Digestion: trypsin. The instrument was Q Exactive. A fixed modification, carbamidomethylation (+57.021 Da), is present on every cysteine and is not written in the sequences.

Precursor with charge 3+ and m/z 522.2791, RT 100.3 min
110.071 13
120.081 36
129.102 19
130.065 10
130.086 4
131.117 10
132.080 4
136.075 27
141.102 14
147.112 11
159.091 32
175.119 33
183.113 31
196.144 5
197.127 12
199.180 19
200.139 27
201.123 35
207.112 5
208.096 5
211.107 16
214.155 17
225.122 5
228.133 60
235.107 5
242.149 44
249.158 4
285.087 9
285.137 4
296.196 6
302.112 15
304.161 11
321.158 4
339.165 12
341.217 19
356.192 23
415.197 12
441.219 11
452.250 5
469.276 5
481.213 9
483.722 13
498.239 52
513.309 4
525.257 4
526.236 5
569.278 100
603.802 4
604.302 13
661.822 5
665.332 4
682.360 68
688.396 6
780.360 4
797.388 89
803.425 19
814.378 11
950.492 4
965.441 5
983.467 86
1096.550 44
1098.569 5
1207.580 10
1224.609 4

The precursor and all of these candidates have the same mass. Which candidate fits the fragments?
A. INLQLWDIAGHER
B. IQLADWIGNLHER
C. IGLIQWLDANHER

INLQLWDIAGHER, listed as A. Counting the matched b and y ions gives 13 for A, 4 for B and 3 for C.

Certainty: 99%
Identified fragments: 175.119 (y1), 304.161 (y2), 441.219 (y3), 498.239 (y4), 569.278 (y5), 682.360 (y6), 797.388 (y7), 983.467 (y8), 1096.550 (y9), 1224.609 (y10), 228.133 (b2), 341.217 (b3), 469.276 (b4), 481.213 (y4-NH3), 665.332 (y6-NH3), 780.360 (y7-NH3), 483.722 (y8-NH3++), 1207.580 (y10-NH3), 603.802 (y10-H2O++), 211.107 (b2-NH3), 452.250 (b4-NH3), 200.139 (a2), 214.155 (internal-LQ-CO), 242.149 (internal-LQ), 302.112 (internal-WD), 356.192 (internal-NLQ), 415.197 (internal-LWD), 110.071 (immonium H), 159.091 (immonium W)